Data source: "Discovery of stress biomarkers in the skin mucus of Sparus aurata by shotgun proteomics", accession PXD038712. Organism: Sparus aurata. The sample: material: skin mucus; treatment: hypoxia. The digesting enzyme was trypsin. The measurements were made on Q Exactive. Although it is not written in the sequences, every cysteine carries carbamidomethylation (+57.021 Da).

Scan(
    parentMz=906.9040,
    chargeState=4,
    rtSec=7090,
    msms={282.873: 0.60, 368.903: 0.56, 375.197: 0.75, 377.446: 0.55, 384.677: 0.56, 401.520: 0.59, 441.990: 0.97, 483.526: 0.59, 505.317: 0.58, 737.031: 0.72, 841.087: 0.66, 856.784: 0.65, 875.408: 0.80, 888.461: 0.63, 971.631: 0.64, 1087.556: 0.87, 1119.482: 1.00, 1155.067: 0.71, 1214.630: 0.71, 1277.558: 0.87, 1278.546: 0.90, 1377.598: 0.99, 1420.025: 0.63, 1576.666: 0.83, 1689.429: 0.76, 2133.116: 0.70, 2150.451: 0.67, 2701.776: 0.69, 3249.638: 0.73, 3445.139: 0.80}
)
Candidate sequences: {"KGSGQEFHDDLYPDTVGTTPAMSADEWWQGGNK": 0.60}
Neutral mass: 3623.587 Da
Annotation: y4 (375.20) | y7 (875.41) | y9 (1119.48) | y11 (1277.56) | b12 (1377.60) | y14 (1576.67)